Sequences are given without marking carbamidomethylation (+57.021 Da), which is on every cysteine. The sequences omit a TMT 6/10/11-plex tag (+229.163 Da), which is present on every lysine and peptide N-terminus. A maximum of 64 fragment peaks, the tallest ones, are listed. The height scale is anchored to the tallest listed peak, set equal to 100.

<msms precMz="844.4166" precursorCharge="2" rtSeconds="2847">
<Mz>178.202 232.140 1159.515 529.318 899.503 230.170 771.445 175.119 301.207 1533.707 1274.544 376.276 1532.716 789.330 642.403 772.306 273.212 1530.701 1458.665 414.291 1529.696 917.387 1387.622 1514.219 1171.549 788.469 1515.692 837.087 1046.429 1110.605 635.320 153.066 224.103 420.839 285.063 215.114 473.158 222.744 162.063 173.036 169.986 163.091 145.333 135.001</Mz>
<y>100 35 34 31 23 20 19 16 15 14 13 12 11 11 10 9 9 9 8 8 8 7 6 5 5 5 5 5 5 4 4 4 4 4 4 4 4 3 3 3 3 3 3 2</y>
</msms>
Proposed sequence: AIDLEQPNCADGR, 99%
Modifications: only the fixed ones
Precursor error: -0.7 ppm
Cleavages seen: 9 of 12
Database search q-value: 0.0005
From protein: Integrin alpha-7 (Itga7, Q61738)
Observed mass: 1686.819 Da
Peak assignments: y1+ (175.119) | y2+ (232.140) | y7+ (789.330) | y8+ (917.387) | y9+ (1046.429) | y10+ (1159.515) | y11+ (1274.544) | y12+ (1387.622) | b1+ (301.207) | b2+ (414.291) | b3+ (529.318) | b4+ (642.403) | b5+ (771.445) | b6+ (899.503) | b8+ (1110.605) | y2-NH3+ (215.114) | y7-NH3+ (772.306) | a1+ (273.212) | whole tag (230.170)

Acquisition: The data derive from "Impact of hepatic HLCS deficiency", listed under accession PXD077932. Species of origin: Mus musculus. Protease for the digest: trypsin. Acquisition details: instrument Orbitrap Fusion Lumos, fragmentation HCD.